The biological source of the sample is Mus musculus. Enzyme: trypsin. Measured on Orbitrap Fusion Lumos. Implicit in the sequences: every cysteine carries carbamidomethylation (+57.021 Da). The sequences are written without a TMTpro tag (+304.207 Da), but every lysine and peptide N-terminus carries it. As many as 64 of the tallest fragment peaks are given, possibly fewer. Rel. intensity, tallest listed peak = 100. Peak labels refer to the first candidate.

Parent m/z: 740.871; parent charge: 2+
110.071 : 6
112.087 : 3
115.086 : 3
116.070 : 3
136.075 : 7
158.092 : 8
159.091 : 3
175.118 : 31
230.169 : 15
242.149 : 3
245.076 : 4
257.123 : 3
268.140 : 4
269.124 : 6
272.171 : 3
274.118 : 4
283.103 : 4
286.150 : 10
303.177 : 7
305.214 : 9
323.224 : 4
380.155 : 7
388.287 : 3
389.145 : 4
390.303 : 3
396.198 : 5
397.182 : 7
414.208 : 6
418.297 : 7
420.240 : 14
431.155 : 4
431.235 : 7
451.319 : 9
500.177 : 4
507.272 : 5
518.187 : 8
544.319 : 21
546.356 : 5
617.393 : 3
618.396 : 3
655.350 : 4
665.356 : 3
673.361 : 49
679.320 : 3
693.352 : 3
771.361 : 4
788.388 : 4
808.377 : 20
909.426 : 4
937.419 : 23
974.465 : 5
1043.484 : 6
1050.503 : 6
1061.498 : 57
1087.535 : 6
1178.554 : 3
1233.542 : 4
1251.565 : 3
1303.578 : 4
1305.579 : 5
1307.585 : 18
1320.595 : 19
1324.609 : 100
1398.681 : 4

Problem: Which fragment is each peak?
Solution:
| m/z | ion |
|---|---|
| 175.118 | y1+ +R |
| 303.177 | y2+ +Q |
| 431.235 | y3+ +Q |
| 544.319 | y4+ +I |
| 673.361 | y5+ +E |
| 788.388 | y6+ +D |
| 974.465 | y7+ +W |
| 1061.498 | y8+ +S |
| 420.240 | b1+ +D |
| 507.272 | b2+ +S |
| 693.352 | b3+ +W |
| 808.377 | b4+ +D |
| 937.419 | b5+ +E |
| 1050.503 | b6+ +I |
| 1178.554 | b7+ +Q |
| 158.092 | y1-NH3+ |
| 286.150 | y2-NH3+ |
| 414.208 | y3-NH3+ |
| 655.350 | y5-H2O+ |
| 771.361 | y6-NH3+ |
| 1043.484 | y8-H2O+ |
| 665.356 | a3+ |
| 909.426 | a5+ |
| 242.149 | int(IQ) |
| 245.076 | int(DE) |
| 257.123 | int(QQ) |
| 274.118 | int(SW) |
| 389.145 | int(SWD) |
| 431.155 | int(WDE) |
| 518.187 | int(SWDE) |
| 112.087 | imm. R-NH3 |
| 159.091 | imm. W |
| 305.214 | tag ion |

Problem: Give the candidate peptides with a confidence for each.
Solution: {"DSWDEIQQR": "99%"}

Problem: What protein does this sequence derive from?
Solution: Brefeldin A-inhibited guanine nucleotide-exchange protein 2 (Arfgef2, A2A5R2), residues 1684 to 1692.

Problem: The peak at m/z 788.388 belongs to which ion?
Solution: Assignment for m/z 788.388: y6+, i.e. the last 6 residues (DEIQQR), charge 1+.

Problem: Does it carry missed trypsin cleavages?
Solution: No, none.